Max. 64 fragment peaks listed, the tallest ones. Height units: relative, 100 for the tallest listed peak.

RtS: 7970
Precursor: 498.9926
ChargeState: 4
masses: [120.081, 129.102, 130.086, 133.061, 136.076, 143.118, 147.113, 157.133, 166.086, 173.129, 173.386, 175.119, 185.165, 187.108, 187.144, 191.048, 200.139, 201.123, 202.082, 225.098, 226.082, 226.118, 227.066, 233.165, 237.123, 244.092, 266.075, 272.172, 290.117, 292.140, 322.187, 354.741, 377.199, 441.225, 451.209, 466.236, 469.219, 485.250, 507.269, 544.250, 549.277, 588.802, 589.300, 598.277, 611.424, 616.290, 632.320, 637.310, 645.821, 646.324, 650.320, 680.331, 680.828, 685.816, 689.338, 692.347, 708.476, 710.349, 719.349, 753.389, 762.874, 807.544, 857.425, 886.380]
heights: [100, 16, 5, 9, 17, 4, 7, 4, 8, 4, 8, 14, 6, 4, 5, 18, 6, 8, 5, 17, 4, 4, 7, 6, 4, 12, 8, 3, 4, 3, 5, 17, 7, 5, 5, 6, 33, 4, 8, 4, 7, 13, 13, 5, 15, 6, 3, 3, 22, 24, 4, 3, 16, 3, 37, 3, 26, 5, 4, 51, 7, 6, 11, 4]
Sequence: HSPFFSNYRPQFYFR
Assignment confidence: confident
Other candidates: nothing close
Molecular formula: C97H125N25O22; Theoretical neutral mass: 1991.9431 Da; Mass error: -0.9 ppm; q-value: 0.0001; Order not fixed by the main ion series: H1-S2, P3-F4, P10-Q11
Marked peaks: Imm-F = 120.081, Imm-Y = 136.076, y1 = 175.119, internal SN = 202.082, b2 = 225.098, internal PQ = 226.118, y2 = 322.187, a4 = 441.225, b4-H2O = 451.209, b4 = 469.219, y3 = 485.250, y7^2 = 507.269, y8^2 = 588.802, y8^2 isotope = 589.300, b5-H2O = 598.277, b5 = 616.290, y4 = 632.320, y9-NH3^2 = 637.310, y9^2 = 645.821, y9^2 isotope = 646.324, y10-H2O^2 = 680.331, y10-NH3^2 = 680.828, y10^2 = 689.338, y11^2 = 762.874, y6 = 857.425

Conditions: Sample conditions: organism: human gut microbiota; material: fecal microbes (stool). The enzyme used for digestion was trypsin. Peptides were fragmented with HCD and the spectra were recorded on Orbitrap Fusion.